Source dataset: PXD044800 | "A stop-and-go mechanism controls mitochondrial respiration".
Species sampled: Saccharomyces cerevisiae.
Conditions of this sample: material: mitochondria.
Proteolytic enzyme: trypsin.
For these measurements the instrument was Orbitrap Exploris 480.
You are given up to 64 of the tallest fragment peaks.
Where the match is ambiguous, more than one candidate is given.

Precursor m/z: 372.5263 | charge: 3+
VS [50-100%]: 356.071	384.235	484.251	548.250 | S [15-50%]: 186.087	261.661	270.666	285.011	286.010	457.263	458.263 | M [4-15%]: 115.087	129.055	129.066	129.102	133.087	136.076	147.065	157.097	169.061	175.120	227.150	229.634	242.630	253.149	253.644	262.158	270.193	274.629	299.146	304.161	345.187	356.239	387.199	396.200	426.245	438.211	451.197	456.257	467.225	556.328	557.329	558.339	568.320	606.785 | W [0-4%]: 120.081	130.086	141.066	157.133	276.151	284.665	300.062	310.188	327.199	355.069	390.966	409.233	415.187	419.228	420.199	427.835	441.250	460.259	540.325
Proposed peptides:
1. LRNPSPM[+15.9949]ER - 0.99
PTMs: oxidation on M7
Calculated monoisotopic mass: 1114.5553 Da
Precursor error: +1.6 ppm
Share of listed intensity explained: 40%
Bond coverage: 6 of 8
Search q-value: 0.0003
Species: Saccharomyces cerevisiae
Observed mass: 1114.557 Da
Peak annotations: 175.12 y1; 242.63 y4-64^2; 270.19 b2; 274.63 y4^2; 276.15 b5-17^2; 284.67 b5^2; 304.16 y2; 356.24 a3; 384.24 b3; 387.20 y3-64; 451.20 y3; 484.25 y4-64; 540.33 a5; 548.25 y4; 568.32 b5